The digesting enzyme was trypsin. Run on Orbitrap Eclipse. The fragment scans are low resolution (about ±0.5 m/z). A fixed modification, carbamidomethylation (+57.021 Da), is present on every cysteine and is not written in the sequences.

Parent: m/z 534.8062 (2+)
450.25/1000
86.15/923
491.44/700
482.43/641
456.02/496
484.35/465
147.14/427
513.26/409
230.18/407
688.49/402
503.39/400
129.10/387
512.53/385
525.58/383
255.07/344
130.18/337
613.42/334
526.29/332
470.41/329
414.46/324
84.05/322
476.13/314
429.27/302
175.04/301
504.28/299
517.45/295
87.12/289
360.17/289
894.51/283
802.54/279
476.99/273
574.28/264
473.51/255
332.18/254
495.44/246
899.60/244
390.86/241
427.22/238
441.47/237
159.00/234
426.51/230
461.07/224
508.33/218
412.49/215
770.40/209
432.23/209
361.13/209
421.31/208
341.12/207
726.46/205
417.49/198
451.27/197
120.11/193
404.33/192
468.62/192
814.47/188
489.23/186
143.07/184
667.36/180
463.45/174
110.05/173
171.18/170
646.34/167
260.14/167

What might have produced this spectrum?
TGALLHSIEK
Reliability: high, 99%

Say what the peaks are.
y1 = 147.14; y4 = 476.13; y5 = 613.42; y6 = 726.46; y8^2+ = 456.02; y9^2+ = 484.35; b2 = 159.00; b3 = 230.18; y1-H2O = 129.10; parent-H2O^2+ = 525.58; Imm-L/I = 86.15; Imm-H = 110.05